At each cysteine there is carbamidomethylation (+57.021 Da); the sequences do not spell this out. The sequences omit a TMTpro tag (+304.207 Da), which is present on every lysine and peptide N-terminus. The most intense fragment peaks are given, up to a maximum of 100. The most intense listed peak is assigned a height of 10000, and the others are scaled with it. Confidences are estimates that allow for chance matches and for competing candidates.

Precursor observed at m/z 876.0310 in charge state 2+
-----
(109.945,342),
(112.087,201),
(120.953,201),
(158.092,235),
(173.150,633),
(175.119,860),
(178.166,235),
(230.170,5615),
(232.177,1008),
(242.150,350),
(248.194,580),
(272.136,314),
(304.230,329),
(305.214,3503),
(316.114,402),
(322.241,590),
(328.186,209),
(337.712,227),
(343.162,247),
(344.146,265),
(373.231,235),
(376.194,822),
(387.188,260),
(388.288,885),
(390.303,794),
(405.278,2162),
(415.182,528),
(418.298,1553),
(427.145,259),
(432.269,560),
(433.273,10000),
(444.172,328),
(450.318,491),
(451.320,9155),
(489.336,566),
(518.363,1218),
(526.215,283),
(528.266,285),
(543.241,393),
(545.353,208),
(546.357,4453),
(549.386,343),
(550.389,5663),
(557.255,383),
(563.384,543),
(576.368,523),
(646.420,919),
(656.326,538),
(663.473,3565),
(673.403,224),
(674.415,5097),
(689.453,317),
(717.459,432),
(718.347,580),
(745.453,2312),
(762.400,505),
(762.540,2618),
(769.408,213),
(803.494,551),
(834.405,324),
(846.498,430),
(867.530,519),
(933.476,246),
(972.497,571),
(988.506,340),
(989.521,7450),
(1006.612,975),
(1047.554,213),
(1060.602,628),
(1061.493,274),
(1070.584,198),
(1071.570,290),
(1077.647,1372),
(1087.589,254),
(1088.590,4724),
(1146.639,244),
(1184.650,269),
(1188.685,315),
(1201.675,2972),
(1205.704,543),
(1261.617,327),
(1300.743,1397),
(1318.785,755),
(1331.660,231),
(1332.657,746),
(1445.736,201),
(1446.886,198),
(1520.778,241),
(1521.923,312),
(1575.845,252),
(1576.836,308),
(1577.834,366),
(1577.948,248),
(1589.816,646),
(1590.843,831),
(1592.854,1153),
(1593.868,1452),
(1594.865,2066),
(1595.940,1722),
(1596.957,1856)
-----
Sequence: QLQAEDVIVK
Probability: 99%
Close rivals: none found
Theoretical neutral mass: 1750.0486 Da | Error: -0.6 ppm | Share of listed intensity explained: 65% | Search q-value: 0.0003 | Measured neutral mass: 1750.047 Da | Order not fixed by the main ion series: E5-D6
Interpreted peaks:
| m/z | ion |
|---|---|
| 433.273 | b1 |
| 451.320 | y1 |
| 989.521 | b6 |
| 550.389 | y2 |
| 674.415 | b3 |
| 1088.590 | b7 |
| 546.357 | b2 |
| 663.473 | y3 |
| 305.214 | cleaved tag |
| 1201.675 | b8 |
| 762.540 | y4 |
| 745.453 | b4 |
| 405.278 | a1 |
| 1300.743 | b9 |
| 1077.647 | y7 |
| 518.363 | a2 |
| 1006.612 | y6 |
| 646.420 | a3 |
| 1318.785 | y9 |
| 1060.602 | a7 |
| 972.497 | b6-NH3 |
| 1205.704 | y8 |
| 415.182 | int AEDV |
| 717.459 | a4 |
| 316.114 | int AED |
| 242.150 | int LQ |
| 444.172 | int QAED |
| 1188.685 | y8-NH3 |
| 1071.570 | b7-NH3 |
| 1184.650 | b8-NH3 |
| 344.146 | int EDV |
| 328.186 | int DVI |
| 1070.584 | b7-H2O |
Another precursor seems to contribute: LASINVENVESNR (2+), giving y1 175.119, y3 376.194, b2 489.336, b3 576.368, b4 689.453, y6 718.347, b5 803.494, y12 1331.660

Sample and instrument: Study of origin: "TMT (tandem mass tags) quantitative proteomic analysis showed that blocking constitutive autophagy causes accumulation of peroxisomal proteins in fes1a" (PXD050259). The origin of the sample is Arabidopsis thaliana. The sample: material: seedlings; medium: MS solid medium. Enzymatic digestion was performed using trypsin. Spectra were recorded on Q Exactive HF using HCD fragmentation.